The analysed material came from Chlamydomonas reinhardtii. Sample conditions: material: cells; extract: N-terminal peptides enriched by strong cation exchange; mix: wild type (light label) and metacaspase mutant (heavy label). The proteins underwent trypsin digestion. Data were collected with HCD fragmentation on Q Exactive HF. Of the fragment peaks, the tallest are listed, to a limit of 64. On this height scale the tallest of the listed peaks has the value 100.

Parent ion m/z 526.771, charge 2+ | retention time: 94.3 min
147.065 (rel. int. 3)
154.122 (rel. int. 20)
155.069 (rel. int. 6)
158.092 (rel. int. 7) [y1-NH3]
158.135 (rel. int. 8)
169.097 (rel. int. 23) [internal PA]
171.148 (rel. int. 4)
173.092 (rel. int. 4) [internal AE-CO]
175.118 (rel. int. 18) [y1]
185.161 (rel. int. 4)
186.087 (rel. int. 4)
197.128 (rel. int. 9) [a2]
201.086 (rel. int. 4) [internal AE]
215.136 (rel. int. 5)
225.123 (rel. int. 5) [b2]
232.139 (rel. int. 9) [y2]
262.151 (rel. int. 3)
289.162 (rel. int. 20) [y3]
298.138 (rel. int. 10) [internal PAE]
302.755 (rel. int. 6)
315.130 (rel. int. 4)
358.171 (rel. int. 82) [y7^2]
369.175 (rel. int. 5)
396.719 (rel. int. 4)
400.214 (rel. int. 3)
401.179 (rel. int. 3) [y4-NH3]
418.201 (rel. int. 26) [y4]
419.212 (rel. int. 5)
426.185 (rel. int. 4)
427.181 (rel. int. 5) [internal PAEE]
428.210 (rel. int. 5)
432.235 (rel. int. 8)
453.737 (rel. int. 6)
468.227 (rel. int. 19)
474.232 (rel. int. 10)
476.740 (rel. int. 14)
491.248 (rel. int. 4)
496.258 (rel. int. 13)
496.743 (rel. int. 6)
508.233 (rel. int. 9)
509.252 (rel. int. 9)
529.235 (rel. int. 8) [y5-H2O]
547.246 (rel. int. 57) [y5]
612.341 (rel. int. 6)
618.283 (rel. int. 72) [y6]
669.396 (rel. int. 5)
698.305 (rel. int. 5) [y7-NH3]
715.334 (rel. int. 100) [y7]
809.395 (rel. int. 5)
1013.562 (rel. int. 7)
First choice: (pyro)-QLLPAEEGGR [99%]
Formula: C45H73N13O16
Calculated mass: 1051.5298 Da
Bonds covered: 8 of 9
Protein: EF-hand domain-containing protein (CHLRE_06g283634v5, A0A2K3DPT9)
Taxon: Chlamydomonas reinhardtii
Order not fixed by the main ion series: Q1-L2